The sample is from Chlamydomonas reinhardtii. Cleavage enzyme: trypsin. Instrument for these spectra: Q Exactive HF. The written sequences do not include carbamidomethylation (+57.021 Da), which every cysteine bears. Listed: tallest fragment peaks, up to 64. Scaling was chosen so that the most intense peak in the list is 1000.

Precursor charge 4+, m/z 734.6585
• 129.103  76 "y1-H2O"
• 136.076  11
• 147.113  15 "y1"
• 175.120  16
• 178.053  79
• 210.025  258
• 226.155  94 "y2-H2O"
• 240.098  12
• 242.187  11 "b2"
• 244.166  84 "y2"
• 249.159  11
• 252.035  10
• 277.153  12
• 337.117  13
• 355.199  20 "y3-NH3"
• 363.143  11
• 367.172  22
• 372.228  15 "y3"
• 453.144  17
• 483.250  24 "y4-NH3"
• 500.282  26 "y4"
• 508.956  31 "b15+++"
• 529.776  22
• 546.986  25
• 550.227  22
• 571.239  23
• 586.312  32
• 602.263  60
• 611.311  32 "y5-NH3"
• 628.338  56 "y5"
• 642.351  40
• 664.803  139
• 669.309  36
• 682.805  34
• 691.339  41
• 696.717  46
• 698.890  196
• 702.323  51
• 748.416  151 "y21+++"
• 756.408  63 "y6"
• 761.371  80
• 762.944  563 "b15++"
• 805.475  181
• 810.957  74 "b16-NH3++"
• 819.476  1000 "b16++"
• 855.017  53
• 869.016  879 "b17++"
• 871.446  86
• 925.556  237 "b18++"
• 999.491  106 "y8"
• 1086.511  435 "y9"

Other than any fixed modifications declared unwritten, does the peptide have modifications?
No, nothing to report.

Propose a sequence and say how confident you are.
#1 KLPKPEAAPRPPQGGIVLSENQQQQPK (confidence 0.99)